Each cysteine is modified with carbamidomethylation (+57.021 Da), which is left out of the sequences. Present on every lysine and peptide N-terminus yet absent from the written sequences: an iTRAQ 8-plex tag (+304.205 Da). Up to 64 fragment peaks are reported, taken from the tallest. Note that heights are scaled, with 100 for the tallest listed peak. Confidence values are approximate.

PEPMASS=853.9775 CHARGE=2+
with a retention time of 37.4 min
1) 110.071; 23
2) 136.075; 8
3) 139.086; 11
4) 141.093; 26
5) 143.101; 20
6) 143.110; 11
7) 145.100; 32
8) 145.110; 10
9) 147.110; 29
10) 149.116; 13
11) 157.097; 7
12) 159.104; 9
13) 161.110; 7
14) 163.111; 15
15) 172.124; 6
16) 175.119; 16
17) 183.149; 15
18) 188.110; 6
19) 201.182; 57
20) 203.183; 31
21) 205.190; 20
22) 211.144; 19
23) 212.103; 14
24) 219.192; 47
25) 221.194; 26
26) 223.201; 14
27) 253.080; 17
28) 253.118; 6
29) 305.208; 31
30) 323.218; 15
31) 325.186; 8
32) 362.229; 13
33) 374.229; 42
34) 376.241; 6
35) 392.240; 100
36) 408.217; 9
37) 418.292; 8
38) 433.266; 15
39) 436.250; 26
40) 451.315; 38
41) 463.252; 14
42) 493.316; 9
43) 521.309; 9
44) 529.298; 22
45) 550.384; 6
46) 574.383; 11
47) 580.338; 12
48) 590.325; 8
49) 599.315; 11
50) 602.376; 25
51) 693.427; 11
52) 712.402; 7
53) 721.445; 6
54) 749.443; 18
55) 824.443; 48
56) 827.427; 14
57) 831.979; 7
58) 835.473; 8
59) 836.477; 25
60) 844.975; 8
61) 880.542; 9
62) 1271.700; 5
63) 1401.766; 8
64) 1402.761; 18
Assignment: MYLDGSSVVK (fairly high)
PTMs: only the fixed ones
Molecular formula: C62[13C]14H127N17[15N]2O22S
Calculated mass: 1705.9534 Da
Cleavages seen: 6 of 9
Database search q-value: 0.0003
From protein: Protein sel-1-like protein (C7M84_014820, A0A3R7LZ15)
Position in protein: 322-331
Organism: Penaeus vannamei
Precursor neutral mass: 1705.940 Da
Matched peaks:
451.32 → y1
550.38 → y2
880.54 → y6
1271.70 → y9
436.25 → b1
599.32 → b2
712.40 → b3
827.43 → b4
844.98 → parent-H2O++
136.08 → immonium Y

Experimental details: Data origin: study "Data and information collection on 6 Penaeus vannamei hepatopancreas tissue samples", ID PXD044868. The sample derives from Penaeus vannamei. The sample: material: hepatopancreas; treatment: white spot syndrome virus infection; time: 12 h post infection. Digestion was done with trypsin. Instrument = Q Exactive HF.